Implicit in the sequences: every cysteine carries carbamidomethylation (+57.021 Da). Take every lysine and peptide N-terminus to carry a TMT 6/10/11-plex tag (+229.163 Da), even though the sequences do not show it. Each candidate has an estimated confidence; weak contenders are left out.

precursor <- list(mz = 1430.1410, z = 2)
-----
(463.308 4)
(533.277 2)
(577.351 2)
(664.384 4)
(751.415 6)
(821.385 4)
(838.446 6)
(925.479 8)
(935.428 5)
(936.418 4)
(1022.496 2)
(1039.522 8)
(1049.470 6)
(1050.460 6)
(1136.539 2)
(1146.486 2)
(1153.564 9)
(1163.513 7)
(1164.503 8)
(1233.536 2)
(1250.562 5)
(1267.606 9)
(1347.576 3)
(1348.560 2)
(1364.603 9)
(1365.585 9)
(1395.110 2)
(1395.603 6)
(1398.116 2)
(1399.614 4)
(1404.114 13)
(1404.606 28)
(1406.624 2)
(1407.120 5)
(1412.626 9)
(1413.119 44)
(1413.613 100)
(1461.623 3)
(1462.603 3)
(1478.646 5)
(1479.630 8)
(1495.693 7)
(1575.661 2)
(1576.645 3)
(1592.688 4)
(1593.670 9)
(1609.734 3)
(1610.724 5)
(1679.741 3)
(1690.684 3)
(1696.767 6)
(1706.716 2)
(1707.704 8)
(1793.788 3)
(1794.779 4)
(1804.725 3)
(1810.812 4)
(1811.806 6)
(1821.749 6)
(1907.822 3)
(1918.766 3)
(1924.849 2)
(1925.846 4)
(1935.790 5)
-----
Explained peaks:
m/z 463.31: y2
m/z 577.35: y3
m/z 664.38: y4
m/z 751.42: y5
m/z 838.45: y6
m/z 925.48: y7
m/z 1039.52: y8
m/z 1153.56: y9
m/z 1267.61: y10
m/z 1495.69: y12
m/z 1609.73: y13
m/z 1696.77: y14
m/z 1810.81: y15
m/z 1924.85: y16
m/z 533.28: b3
m/z 821.39: b6
m/z 935.43: b7
m/z 1049.47: b8
m/z 1163.51: b9
m/z 1592.69: b13
m/z 1706.72: b14
m/z 1022.50: y8-NH3
m/z 1136.54: y9-NH3
m/z 1679.74: y14-NH3
m/z 1793.79: y15-NH3
m/z 1907.82: y16-NH3
m/z 1146.49: b9-NH3
m/z 1575.66: b13-NH3
m/z 1610.72: y13 M+1
m/z 1794.78: y15-NH3 M+1
m/z 1811.81: y15 M+1
m/z 1925.85: y16 M+1
Leading candidate: DTSSSNNNNSNNNNNNSSSSNSK, 99%
Mods: only the fixed ones
Chemical formula: C101[13C]8H177N37[15N]2O51
Calculated mass: 2858.2665 Da
Intensity explained: 31%
Cleavages seen: 16 of 22
From protein: Eukaryotic translation initiation factor 5, putative (PF3D7_1206700, Q8I5X8)
Organism: Plasmodium falciparum
Precursor neutral mass: 2858.267 Da
Stretches of unproven order: D1-S3, S4-N6, S22-K23

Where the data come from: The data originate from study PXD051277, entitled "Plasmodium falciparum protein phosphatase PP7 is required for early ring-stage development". organism=Plasmodium falciparum 3D7. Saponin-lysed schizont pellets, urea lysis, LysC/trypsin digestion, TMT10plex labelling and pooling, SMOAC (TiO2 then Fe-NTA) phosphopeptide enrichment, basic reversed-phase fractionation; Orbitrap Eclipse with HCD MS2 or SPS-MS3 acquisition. Sample conditions: strain: 3D7 DiCre PP7-HA:loxP; material: schizonts (saponin-lysed parasite pellet); medium: RPMI 1640 with Albumax II in human erythrocytes; extract: SMOAC phosphopeptide enrichment, basic reversed-phase fractionation; tmt channels: vehicle (DMSO) vs rapamycin-induced PP7 disruption, 5 each; fraction: fraction 4. Digestion protease: trypsin. MS2 spectra: CID, acquired on Orbitrap Eclipse.